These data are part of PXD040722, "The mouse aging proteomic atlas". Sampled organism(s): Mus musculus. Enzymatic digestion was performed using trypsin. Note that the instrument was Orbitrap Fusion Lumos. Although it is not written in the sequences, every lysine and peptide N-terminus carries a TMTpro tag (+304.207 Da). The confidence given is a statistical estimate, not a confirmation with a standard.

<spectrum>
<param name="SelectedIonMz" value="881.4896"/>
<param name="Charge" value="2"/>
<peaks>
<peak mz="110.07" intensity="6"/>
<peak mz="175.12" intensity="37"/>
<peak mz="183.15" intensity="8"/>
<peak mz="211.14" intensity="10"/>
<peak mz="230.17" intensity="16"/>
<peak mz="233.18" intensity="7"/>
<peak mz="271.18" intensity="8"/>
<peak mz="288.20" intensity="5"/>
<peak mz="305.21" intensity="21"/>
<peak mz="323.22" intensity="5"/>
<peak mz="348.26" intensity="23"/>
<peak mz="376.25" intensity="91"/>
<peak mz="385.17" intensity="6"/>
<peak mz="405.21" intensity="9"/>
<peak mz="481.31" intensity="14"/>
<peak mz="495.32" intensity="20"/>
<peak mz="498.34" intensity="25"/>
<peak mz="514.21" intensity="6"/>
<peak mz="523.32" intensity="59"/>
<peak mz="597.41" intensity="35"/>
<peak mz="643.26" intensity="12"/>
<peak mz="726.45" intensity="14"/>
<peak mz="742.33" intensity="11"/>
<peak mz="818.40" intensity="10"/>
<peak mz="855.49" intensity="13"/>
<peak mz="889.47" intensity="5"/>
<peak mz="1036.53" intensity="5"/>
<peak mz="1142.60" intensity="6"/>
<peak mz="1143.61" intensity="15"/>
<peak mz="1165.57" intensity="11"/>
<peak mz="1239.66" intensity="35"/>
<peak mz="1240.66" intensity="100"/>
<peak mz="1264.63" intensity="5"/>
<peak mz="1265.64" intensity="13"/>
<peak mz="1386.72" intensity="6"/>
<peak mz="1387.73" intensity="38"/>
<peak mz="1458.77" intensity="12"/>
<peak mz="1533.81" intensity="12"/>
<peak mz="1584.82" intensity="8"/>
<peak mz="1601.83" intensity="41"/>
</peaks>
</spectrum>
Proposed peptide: AFPGTEEEVPILR (very strong, 99%)
Chemical formula: C74[13C]7H129N17[15N]2O24; Theoretical neutral mass: 1760.9633 Da; Intensity explained: 61%; Bond coverage: 9 of 12; Protein's organism: Mus musculus; Neutral mass: 1760.965 Da
Assignments: 376.25 is b1, 523.32 is b2, 175.12 is y1, 1239.66 is y11, 597.41 is y5, 498.34 is y4, 348.26 is a1, 305.21 is intact tag, 495.32 is a2, 481.31 is y4-NH3, 726.45 is y6, 855.49 is y7, 643.26 is internal PGTEEE, 1165.57 is b8, 211.14 is internal PI, 183.15 is internal PI-CO, 271.18 is y2-NH3, 385.17 is internal PGTE, 514.21 is internal PGTEE, 1142.60 is y10, 1386.72 is y12, 1264.63 is b9, 288.20 is y2, 889.47 is b6-H2O, 1036.53 is b7